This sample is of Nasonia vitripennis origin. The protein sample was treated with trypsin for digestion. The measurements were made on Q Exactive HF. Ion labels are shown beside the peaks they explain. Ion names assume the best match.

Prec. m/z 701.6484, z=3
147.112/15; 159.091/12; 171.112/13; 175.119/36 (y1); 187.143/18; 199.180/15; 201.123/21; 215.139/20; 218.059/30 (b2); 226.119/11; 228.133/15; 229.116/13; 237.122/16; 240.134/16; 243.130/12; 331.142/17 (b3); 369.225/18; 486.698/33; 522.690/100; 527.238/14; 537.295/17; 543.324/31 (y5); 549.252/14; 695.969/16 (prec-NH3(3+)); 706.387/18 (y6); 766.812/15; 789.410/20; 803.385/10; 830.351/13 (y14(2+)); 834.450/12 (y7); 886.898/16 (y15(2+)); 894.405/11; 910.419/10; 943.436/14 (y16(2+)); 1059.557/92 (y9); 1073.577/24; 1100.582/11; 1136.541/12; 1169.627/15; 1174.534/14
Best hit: GC(+57.02)LIENGFDPQQYPTGLR, carrying a calcium ion in place of two protons (+37.947 Da) at an undetermined site (0.40)